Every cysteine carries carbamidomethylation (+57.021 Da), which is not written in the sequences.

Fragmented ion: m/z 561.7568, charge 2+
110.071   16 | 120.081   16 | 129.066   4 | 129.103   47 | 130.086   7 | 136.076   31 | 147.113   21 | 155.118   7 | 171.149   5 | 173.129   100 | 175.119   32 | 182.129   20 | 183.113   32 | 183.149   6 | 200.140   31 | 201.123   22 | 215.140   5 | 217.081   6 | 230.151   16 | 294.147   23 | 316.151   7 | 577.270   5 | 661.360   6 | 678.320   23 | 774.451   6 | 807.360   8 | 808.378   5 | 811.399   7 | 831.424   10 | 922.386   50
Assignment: SIDETSEWR
Match probability: 99%
Theoretical neutral mass: 1121.4989 Da | Cleavages seen: 5 of 8 | Neutral mass: 1121.499 Da
Peak assignments: 175.119 (y1); 577.270 (y4); 678.320 (y5); 807.360 (y6); 922.386 (y7); 201.123 (b2); 316.151 (b3); 183.113 (b2-H2O); 173.129 (a2); 217.081 (internal-SE)

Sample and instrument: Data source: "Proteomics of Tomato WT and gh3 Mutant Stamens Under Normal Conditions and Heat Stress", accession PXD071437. Species of origin: Solanum lycopersicum. Proteomes of tomato Micro-Tom wild type and gh3 mutant stamens are compared. Stamens from 10 mm buds were sampled under normal conditions and after 5 days of heat stress. The design tests genotype and heat effects. Conditions of this sample: strain: Micro-Tom; material: stamens from 10 mm floral buds. The proteins had been digested by trypsin. MS instrument: Q Exactive.